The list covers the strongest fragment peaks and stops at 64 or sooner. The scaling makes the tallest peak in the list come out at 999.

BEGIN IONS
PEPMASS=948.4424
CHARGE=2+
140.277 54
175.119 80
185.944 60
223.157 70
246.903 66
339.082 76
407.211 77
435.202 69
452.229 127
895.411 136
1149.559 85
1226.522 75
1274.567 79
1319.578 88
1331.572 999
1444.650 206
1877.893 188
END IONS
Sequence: QSVHIGYTDFSEEEVR
Confidence in the match: fairly high, 90%
PTMs: none; Chemical formula: C82H122N22O30; Error: +0.3 ppm; Matched intensity: 67%; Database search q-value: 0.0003; Precursor neutral mass: 1894.870 Da
Peaks accounted for:
m/z 175.119: y1 +R
m/z 895.411: y7
m/z 1274.567: y10 +YTD
m/z 1331.572: y11 +G
m/z 1444.650: y12 +I
m/z 452.229: b4
m/z 435.202: b4-NH3

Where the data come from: Organisms in this study: Spodoptera frugiperda and Trichoplusia ni. Digestion enzyme: trypsin. Processing: isotope clusters collapsed and converted to charge 1; other peaks left as measured.